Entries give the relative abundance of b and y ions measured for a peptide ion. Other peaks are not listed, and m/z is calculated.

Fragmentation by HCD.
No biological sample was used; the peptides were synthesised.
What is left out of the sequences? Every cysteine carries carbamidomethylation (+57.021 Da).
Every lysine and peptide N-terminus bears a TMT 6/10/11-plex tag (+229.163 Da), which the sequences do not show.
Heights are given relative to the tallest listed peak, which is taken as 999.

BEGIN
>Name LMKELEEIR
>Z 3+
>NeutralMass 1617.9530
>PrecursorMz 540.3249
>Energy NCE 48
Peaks
175.119 = 949 <y1>
288.203 = 999 <y2>
343.254 = 290 <b1>
416.280 = 140 <b3^2>
417.246 = 140 <y3>
474.295 = 120 <b2>
480.801 = 460 <b4^2>
537.343 = 140 <b5^2>
546.288 = 50 <y4>
573.340 = 20 <y7^2>
601.865 = 190 <b6^2>
638.860 = 30 <y8^2>
659.372 = 100 <y5>
666.386 = 50 <b7^2>
788.415 = 40 <y6>
END

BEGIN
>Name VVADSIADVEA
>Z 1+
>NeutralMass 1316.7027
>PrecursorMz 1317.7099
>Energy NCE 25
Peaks
329.239 = 160 <b1>
428.307 = 260 <b2>
499.344 = 140 <b3>
614.371 = 659 <b4>
701.403 = 360 <b5>
814.487 = 549 <b6>
885.524 = 460 <b7>
1000.551 = 999 <b8>
1099.620 = 789 <b9>
1228.662 = 490 <b10>
END

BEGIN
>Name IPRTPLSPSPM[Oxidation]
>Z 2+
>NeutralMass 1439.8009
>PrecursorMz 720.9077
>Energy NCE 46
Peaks
166.053 = 489 <y1>
263.106 = 895 <y2>
343.254 = 999 <b1>
350.138 = 52 <y3>
397.758 = 31 <b5^2>
440.307 = 448 <b2>
454.300 = 42 <b6^2>
497.816 = 83 <b7^2>
546.342 = 73 <b8^2>
596.408 = 114 <b3>
697.456 = 42 <b4>
794.509 = 52 <b5>
907.593 = 52 <b6>
994.625 = 125 <b7>
1091.677 = 21 <b8>
1178.709 = 62 <b9>
END

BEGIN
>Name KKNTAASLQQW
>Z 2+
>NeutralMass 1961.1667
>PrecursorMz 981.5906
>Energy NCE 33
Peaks
205.097 = 90 <y1>
333.156 = 90 <y2>
461.214 = 30 <y3>
587.428 = 90 <b1>
615.911 = 220 <b5^2>
651.429 = 360 <b6^2>
661.330 = 10 <y5>
694.945 = 529 <b7^2>
751.487 = 460 <b8^2>
815.516 = 999 <b9^2>
879.546 = 739 <b10^2>
944.686 = 20 <b2>
1058.729 = 30 <b3>
1159.777 = 30 <b4>
1230.814 = 50 <b5>
1301.851 = 60 <b6>
1375.753 = 20 <y10>
1388.883 = 50 <b7>
1501.967 = 50 <b8>
1630.026 = 20 <b9>
END

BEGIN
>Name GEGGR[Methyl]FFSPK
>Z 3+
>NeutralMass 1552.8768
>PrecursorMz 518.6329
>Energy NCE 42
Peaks
237.168 = 220 <y2^2>
280.684 = 20 <y3^2>
287.192 = 80 <b1>
350.701 = 150 <b5^2>
376.276 = 470 <y1>
416.234 = 210 <b2>
424.235 = 30 <b6^2>
473.256 = 110 <b3>
473.328 = 999 <y2>
497.769 = 40 <b7^2>
530.277 = 220 <b4>
541.285 = 80 <b8^2>
560.361 = 380 <y3>
569.832 = 110 <y8^2>
589.811 = 10 <b9^2>
634.353 = 30 <y9^2>
700.394 = 470 <b5>
707.429 = 190 <y4>
854.497 = 100 <y5>
END